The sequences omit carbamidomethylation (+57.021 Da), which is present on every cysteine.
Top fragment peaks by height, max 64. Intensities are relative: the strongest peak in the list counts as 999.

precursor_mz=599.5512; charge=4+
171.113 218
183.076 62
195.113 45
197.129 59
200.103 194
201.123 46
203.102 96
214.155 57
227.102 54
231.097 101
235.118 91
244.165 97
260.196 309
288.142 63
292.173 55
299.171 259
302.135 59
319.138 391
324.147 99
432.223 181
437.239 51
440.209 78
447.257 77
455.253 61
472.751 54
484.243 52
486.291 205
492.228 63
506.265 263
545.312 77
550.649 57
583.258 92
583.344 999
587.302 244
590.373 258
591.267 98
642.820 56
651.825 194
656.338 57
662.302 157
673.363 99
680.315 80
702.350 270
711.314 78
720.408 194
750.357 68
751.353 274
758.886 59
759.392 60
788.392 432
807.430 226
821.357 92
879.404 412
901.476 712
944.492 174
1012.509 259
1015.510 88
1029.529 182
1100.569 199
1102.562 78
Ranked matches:
1) APHWTSAQLTEASAHSHPPEIK, probability 99%
Theoretical neutral mass: 2394.1717 Da
Intensity explained: 56%
Backbone bonds with an ion: 15 of 21
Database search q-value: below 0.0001
Measured neutral mass: 2394.176 Da
Residues the ladder does not order: A1-W4, T5-S6, S13-A14, P19-E20
Peaks accounted for: 195.113 internal PP | 200.103 internal AQ | 203.102 internal TE-CO | 227.102 internal PE | 231.097 internal TE | 235.118 internal PH | 260.196 y2 | 288.142 b3-H2O | 292.173 y5²⁺ | 302.135 internal TEA | 324.147 internal HW | 437.239 internal PPEI | 440.209 b8²⁺ | 472.751 y8²⁺ | 486.291 y4 | 492.228 b4 | 506.265 y14³⁺ | 583.344 y5 | 587.302 y11²⁺ | 642.820 y12-H2O²⁺ | 651.825 y12²⁺ | 662.302 b6-H2O | 680.315 b6 | 702.350 y13²⁺ | 720.408 y6 | 750.357 b21³⁺ | 751.353 b7 | 758.886 y14²⁺ | 759.392 y14²⁺ 13C | 807.430 y7 | 879.404 b8 | 944.492 y8 | 1102.562 y10

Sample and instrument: Organisms in this study: Macaca mulatta and Rattus norvegicus. Experimental condition: material: dorsolateral prefrontal cortex; time: 28.6 years of age; age group: aged; extract: heat-stable fraction, total lysate (unenriched). Digestion enzyme: trypsin. Instrument of acquisition: Q Exactive.